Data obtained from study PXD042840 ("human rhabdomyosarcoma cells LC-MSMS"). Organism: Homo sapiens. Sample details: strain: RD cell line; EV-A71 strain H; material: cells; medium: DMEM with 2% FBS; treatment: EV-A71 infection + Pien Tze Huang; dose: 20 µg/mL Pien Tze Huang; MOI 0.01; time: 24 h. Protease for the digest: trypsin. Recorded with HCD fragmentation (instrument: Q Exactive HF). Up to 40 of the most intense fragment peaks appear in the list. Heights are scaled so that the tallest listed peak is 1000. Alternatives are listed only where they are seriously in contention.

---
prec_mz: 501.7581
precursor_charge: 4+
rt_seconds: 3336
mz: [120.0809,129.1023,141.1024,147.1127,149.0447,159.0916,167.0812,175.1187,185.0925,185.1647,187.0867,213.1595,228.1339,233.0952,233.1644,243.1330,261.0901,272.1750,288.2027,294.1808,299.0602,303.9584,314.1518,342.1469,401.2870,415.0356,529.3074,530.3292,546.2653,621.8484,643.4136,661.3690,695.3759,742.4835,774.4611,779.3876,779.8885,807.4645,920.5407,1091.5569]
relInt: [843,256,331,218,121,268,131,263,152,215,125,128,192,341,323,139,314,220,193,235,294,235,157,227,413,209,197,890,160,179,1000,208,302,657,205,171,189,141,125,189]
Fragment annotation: y1 (147.11), y9 (1091.56), y13^2+ (779.39), b5 (661.37), y1-H2O (129.10), a2 (272.18), F immonium (120.08), W immonium (159.09), y13^2+ isotope (779.89)
Assignment: LWFTLDHPPKDWAYSK
Assignment confidence: high, 90%
Modifications: none; Elemental formula: C98H134N22O24; Theoretical neutral mass: 2002.9941 Da; Precursor mass error: +4.6 ppm; Matched intensity: 23%; Bonds covered: 4 of 15; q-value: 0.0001; Observed mass: 2003.003 Da